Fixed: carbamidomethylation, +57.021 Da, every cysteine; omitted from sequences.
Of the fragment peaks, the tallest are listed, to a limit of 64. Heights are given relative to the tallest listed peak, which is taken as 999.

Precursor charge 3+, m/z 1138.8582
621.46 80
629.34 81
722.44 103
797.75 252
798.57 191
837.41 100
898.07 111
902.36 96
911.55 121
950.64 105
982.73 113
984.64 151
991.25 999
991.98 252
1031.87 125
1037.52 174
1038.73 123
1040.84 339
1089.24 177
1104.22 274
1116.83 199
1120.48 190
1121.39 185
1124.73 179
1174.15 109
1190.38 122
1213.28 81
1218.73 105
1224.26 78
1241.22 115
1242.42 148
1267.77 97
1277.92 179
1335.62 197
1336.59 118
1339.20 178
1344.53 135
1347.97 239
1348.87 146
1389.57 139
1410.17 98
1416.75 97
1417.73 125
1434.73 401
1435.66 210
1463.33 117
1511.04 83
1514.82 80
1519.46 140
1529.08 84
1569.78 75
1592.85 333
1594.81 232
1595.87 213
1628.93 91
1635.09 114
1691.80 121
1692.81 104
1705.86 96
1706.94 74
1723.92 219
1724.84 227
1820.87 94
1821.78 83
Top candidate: ADDSGFQSNNLWVGSLT(fo)PETTESDLTELFGR
Certainty: 0.40
Other contenders: something else [0.60]
Observed mass: 3413.553 Da
Peak annotations:
621.46 80 y5
629.34 81 ?
722.44 103 y6
797.75 252 ?
798.57 191 ?
837.41 100 b16-H2O^2+
898.07 111 ?
902.36 96 ?
911.55 121 ?
950.64 105 y8 or b18-H2O^2+
982.73 113 ?
984.64 151 ?
991.25 999 y18^2+
991.98 252 ?
1031.87 125 ?
1037.52 174 y9
1038.73 123 ?
1040.84 339 y19^2+
1089.24 177 ?
1104.22 274 ?
1116.83 199 ?
1120.48 190 ?
1121.39 185 ?
1124.73 179 ?
1174.15 109 ?
1190.38 122 y21^2+
1213.28 81 ?
1218.73 105 ?
1224.26 78 b23-H2O^2+
1241.22 115 ?
1242.42 148 ?
1267.77 97 y11
1277.92 179 ?
1335.62 197 b12
1336.59 118 b12 isotope
1339.20 178 ?
1344.53 135 ?
1347.97 239 y24^2+
1348.87 146 ?
1389.57 139 ?
1410.17 98 ?
1416.75 97 b13-H2O
1417.73 125 ?
1434.73 401 b13
1435.66 210 b13 isotope
1463.33 117 ?
1511.04 83 ?
1514.82 80 ?
1519.46 140 ?
1529.08 84 ?
1569.78 75 ?
1592.85 333 ?
1594.81 232 y14
1595.87 213 y14 isotope
1628.93 91 ?
1635.09 114 ?
1691.80 121 b16
1692.81 104 b16 isotope
1705.86 96 y15-H2O
1706.94 74 y15-H2O isotope
1723.92 219 y15
1724.84 227 y15 isotope
1820.87 94 b17
1821.78 83 b17 isotope

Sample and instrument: Species of origin: Arabidopsis thaliana. The digesting enzyme was trypsin. MS instrument: LTQ Orbitrap Velos. Fragment m/z values are accurate only to about 0.5.